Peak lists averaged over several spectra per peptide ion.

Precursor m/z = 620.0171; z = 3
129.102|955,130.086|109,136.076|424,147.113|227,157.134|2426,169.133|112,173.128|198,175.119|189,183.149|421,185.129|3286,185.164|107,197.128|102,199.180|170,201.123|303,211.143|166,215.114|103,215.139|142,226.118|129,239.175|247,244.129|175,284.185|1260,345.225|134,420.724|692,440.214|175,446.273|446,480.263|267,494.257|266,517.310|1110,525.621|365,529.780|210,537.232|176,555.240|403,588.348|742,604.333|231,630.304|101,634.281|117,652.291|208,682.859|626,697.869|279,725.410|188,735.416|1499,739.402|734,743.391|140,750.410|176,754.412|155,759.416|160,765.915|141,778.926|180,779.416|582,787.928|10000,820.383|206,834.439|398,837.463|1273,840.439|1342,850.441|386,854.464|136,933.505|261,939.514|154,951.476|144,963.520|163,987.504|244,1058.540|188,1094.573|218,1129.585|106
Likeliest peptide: ALVPLNRMLDFAATLRG - 99%
Modified residues: none
Calculated monoisotopic mass: 1857.0295 Da
Backbone bonds with an ion: 12 of 16
From protein: Quinolinate synthase (nadA, P11458)
Residues whose order the peaks leave open: A1-L2, N6-R7, L15-G17
Peaks accounted for: 787.928 y(14)(2+), 185.129 b(2), 157.134 a(2), 735.416 y(7), 837.463 y(15)(2+), 517.310 y(5), 588.348 y(6), 739.402 y(13)(2+), 682.859 y(12)(2+), 779.416 y(14)-NH3(2+), 446.273 y(4), 183.149 int. PL-CO, 850.441 y(8), 525.621 y(14)(3+), 1094.573 y(10), 725.410 int. PLNRML, 778.926 y(14)-H2O(2+), 244.129 int. AAT, 211.143 int. PL, 963.520 y(9), 215.139 int. TL, 345.225 y(3), 226.118 int. AAT-H2O, 169.133 int. VP-CO, 215.114 y(2)-NH3, 197.128 int. VP

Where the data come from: Taxonomy: Escherichia coli. Fragmented using HCD.